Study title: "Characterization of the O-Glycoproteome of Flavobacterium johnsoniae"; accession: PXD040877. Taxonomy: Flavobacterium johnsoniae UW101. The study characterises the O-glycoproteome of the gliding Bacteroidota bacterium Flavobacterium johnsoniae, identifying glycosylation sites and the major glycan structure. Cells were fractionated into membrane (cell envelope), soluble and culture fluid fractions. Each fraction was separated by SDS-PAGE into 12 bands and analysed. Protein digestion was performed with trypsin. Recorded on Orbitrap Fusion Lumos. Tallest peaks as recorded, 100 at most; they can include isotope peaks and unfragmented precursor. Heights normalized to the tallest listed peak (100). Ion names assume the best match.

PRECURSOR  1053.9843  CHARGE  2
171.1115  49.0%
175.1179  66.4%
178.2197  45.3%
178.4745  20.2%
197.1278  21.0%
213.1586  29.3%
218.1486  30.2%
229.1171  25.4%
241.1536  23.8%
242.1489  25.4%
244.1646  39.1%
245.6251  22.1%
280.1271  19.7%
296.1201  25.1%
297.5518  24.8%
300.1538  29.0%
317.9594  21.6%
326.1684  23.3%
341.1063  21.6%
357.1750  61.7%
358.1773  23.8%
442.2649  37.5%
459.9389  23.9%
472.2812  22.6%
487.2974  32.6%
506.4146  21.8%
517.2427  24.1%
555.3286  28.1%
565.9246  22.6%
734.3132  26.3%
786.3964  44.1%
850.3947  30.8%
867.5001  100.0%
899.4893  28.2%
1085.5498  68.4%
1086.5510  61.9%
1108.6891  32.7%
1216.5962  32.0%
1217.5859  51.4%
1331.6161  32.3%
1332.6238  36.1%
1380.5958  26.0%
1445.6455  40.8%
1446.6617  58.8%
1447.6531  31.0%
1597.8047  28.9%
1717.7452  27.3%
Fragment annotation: 175.1179 y1+, 487.2974 y4+, 850.3947 y7+, 171.1115 b2+, 242.1489 b3+, 357.1750 b4+, 899.4893 y8-CH4SO+, 1085.5498 y10-CH4SO+, 1216.5962 y11-CH4SO+, 1331.6161 y12-CH4SO+, 358.1773 b4+ 13C, 1086.5510 y10-CH4SO+ 13C, 1332.6238 y12-CH4SO+ 13C
Candidate: AVADLQNDMGELSEM(ox)AQIR
Est. probability: 70%
Runners-up: AVADLQNDM(ox)GELSEMAQIR (20%)
Taxon: Flavobacterium johnsoniae